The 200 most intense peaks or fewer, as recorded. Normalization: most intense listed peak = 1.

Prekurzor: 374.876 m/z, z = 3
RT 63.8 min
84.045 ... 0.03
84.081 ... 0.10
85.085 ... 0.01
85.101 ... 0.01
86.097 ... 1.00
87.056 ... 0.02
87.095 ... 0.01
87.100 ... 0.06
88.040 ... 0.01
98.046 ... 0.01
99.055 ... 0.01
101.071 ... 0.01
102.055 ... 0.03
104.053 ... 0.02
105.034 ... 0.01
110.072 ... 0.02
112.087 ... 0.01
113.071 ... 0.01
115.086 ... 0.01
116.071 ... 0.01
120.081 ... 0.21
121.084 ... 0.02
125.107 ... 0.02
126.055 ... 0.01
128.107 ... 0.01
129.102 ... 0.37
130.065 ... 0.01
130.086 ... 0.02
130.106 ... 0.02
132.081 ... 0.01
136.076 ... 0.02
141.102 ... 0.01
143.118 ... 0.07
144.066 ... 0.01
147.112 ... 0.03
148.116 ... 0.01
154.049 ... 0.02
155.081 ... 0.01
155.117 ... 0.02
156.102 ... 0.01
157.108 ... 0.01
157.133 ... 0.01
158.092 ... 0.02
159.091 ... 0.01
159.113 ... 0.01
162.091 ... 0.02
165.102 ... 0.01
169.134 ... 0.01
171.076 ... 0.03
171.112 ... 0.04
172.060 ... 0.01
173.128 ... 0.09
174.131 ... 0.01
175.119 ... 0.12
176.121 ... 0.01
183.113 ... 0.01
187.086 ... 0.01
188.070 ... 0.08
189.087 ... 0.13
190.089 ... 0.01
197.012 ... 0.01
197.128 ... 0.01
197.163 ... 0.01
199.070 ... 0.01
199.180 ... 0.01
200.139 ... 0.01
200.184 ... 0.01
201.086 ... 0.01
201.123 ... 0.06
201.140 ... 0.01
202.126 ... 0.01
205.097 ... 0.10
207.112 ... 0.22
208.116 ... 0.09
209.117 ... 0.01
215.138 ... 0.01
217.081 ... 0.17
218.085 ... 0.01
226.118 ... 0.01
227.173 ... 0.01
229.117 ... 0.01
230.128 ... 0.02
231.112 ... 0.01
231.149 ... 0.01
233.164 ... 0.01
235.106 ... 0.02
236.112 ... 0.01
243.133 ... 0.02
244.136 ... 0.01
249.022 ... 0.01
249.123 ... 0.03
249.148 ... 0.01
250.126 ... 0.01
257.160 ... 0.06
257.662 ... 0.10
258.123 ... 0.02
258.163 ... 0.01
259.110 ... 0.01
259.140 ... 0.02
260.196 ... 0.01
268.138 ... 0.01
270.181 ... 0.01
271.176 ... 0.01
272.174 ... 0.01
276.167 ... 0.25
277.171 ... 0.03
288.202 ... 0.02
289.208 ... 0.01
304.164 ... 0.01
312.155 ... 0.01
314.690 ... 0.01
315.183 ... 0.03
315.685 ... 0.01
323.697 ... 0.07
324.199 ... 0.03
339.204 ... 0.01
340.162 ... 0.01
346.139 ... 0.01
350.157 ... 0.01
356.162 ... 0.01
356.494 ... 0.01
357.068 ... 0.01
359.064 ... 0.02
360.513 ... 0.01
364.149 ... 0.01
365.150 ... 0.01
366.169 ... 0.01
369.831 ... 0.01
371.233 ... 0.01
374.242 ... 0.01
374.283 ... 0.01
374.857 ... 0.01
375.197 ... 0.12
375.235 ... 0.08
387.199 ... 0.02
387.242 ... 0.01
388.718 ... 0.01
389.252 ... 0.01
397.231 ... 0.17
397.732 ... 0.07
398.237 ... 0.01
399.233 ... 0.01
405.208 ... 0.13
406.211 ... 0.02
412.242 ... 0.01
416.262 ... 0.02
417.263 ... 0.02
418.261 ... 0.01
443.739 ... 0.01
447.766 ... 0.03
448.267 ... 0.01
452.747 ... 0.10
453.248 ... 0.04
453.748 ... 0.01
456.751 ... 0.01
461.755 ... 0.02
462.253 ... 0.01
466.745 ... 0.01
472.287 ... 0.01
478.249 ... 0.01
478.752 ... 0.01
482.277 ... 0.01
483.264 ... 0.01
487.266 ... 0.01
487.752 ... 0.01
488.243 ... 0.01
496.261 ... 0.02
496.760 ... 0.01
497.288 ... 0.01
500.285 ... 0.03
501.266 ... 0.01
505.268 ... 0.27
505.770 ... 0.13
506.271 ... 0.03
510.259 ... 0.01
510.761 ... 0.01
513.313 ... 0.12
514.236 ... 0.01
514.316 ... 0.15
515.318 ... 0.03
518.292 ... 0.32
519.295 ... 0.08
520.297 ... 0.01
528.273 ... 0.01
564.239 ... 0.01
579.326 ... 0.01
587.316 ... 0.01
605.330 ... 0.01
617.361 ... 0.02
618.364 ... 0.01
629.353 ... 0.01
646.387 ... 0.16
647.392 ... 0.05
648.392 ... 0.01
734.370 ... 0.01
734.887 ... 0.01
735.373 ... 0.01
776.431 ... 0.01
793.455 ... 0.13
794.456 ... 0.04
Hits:
#1 LSEFKLETR (near certain, 99%)
Mods: none | Molecular formula: C50H83N13O16 | Precursor neutral mass: 1121.606 Da
Matched peaks: 175.119 is y1, 276.167 is y2, 405.208 is y3, 518.292 is y4, 646.387 is y5, 323.697 is y5(2+), 793.455 is y6, 397.231 is y6(2+), 461.755 is y7(2+), 505.268 is y8(2+), 201.123 is b2, 605.330 is b5, 157.108 is y1-H2O, 158.092 is y1-NH3, 259.140 is y2-NH3, 387.199 is y3-H2O, 500.285 is y4-H2O, 501.266 is y4-NH3, 314.690 is y5-H2O(2+), 315.183 is y5-NH3(2+), 776.431 is y6-NH3, 388.718 is y6-NH3(2+), 452.747 is y7-H2O(2+), 496.261 is y8-H2O(2+), 183.113 is b2-H2O, 312.155 is b3-H2O, 587.316 is b5-H2O, 173.128 is a2, 189.087 is int. SE-CO, 199.070 is int. SE-H2O, 215.138 is int. LE-CO, 217.081 is int. SE, 243.133 is int. LE, 346.139 is int. SEF-H2O, 364.149 is int. SEF, 389.252 is int. FKL, 84.045 is imm(E-H2O), 84.081 is imm(K-NH3), 86.097 is imm(L/I), 102.055 is imm(E), 112.087 is imm(R-NH3), 120.081 is imm(F), 85.085 is imm(K-NH3)+i, 87.100 is imm(L/I)+i, 121.084 is imm(F)+i, 174.131 is a2+i, 176.121 is y1+i, 190.089 is int. SE-CO+i, 202.126 is b2+i, 218.085 is int. SE+i, 244.136 is int. LE+i, 277.171 is y2+i, 315.685 is y5-NH3(2+)+i, 324.199 is y5(2+)+i, 365.150 is int. SEF+i, 397.732 is y6(2+)+i, 398.237 is y6(2+)+2i, 406.211 is y3+i, 453.248 is y7-H2O(2+)+i, 453.748 is y7-H2O(2+)+2i, 462.253 is y7(2+)+i, 496.760 is y8-H2O(2+)+i, 505.770 is y8(2+)+i, 506.271 is y8(2+)+2i, 519.295 is y4+i, 520.297 is y4+2i, 647.392 is y5+i, 648.392 is y5+2i, 794.456 is y6+i

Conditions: Organisms in this study: Homo sapiens and Mus musculus. Digestion was done with trypsin. Instrument = Q Exactive.